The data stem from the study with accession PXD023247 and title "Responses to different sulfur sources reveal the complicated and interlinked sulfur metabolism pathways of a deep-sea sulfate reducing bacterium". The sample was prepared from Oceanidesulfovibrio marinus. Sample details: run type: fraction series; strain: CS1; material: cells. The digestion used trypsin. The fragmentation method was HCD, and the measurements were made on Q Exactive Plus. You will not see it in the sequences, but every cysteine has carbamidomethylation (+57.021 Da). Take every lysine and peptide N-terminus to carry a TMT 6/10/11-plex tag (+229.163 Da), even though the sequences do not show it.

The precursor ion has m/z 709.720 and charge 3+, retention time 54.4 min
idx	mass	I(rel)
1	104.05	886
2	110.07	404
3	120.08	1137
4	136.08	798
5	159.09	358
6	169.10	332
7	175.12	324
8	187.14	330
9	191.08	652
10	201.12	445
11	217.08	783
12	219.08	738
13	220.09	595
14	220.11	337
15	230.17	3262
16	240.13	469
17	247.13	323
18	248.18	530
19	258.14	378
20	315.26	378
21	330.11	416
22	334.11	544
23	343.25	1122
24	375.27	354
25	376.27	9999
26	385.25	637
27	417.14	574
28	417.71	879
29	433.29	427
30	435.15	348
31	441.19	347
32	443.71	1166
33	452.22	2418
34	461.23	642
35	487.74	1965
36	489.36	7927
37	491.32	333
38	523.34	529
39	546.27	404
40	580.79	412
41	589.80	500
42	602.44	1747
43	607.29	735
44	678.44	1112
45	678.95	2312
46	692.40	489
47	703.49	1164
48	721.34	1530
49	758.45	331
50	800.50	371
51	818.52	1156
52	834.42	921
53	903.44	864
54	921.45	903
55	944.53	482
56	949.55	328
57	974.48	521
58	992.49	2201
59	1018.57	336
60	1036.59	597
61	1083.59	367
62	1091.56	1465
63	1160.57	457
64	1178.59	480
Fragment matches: 376.27: y1 +K, 489.36: y2 +L, 602.44: y3 +L, 703.49: y4 +T, 818.52: y5 +D, 1036.59: y7 +SM, 607.29: b3 +FN[Deamidated]D, 721.34: b4 +N, 834.42: b5 +L, 921.45: b6 +S, 992.49: b7 +A, 1091.56: b8 +V, 1178.59: b9 +S, 800.50: y5-H2O, 903.44: b6-H2O, 974.48: b7-H2O, 1160.57: b9-H2O, 191.08: int SM-CO, 201.12: int LS, 217.08: int DT, 219.08: int SM, 240.13: int SAV-H2O, 258.14: int SAV, 334.11: int SMD, 435.15: int SMDT, 104.05: immonium M, 120.08: immonium F, 230.17: cleaved tag
Peptide: FN[Deamidated]DNLSAVSMDTLLK, 90%
Matched intensity: 64%; Cleavages seen: 12 of 14; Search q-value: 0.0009; From protein: Iron-sulfur cluster carrier protein (DQK91_06910, A0A6P1ZIJ5); Position in protein: 102-116; Species: Oceanidesulfovibrio marinus; Observed mass: 2126.138 Da